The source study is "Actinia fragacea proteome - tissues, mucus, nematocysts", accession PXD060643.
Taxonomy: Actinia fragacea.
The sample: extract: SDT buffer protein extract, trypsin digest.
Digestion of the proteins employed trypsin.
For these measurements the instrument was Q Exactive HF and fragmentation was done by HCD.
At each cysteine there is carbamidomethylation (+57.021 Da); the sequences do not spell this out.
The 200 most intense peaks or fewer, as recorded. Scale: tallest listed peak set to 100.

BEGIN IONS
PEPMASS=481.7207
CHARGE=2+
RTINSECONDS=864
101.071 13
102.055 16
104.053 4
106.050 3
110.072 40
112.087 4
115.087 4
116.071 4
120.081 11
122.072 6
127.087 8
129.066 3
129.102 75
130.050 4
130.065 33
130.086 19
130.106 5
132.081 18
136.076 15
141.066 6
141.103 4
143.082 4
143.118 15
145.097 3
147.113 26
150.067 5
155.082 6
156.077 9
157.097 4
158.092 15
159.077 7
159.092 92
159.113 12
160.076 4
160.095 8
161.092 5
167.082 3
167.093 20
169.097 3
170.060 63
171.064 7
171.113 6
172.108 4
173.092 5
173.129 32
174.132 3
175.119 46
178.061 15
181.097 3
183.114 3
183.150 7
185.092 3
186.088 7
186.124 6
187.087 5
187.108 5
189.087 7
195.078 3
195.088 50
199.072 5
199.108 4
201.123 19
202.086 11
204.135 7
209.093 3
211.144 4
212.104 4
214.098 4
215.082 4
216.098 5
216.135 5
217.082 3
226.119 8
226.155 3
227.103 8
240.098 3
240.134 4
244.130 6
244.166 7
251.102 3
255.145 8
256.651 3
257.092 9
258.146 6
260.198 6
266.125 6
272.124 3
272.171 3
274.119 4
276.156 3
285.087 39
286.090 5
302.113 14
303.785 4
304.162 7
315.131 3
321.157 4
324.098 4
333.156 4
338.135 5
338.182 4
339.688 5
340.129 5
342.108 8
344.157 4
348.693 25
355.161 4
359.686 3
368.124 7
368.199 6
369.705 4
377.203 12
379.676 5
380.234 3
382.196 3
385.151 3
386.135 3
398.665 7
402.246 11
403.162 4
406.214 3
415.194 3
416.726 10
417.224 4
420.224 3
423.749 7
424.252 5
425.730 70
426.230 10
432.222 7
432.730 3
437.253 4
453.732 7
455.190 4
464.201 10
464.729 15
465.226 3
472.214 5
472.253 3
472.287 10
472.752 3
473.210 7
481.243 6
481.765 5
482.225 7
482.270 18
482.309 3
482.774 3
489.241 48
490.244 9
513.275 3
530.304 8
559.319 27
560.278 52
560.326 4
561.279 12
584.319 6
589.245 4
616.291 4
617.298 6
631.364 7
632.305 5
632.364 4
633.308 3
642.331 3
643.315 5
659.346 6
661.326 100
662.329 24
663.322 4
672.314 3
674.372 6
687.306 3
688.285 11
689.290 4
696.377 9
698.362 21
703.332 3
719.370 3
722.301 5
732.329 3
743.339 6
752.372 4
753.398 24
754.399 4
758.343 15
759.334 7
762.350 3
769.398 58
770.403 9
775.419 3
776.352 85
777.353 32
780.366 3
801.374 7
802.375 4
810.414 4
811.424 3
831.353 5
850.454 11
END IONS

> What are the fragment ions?
- 101.071: immonium Q
- 102.055: immonium E
- 112.087: immonium R-NH3
- 158.092: y1-NH3
- 159.092: immonium W
- 160.095: immonium W M+1
- 175.119: y1
- 274.119: a2
- 302.113: b2
- 304.162: y2
- 315.131: internal GQE
- 379.676: y7-H2O++
- 385.151: b3-H2O
- 403.162: b3
- 415.194: y3-NH3
- 432.222: y3
- 472.214: y4-NH3
- 473.210: parent-NH3++
- 489.241: y4
- 490.244: y4 M+1
- 560.278: y5
- 561.279: y5 M+1
- 643.315: y6-H2O
- 661.326: y6
- 662.329: y6 M+1
- 758.343: y7-H2O
- 759.334: y7-NH3
- 776.352: y7
- 777.353: y7 M+1

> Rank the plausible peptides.
- WDTAGQER - 0.99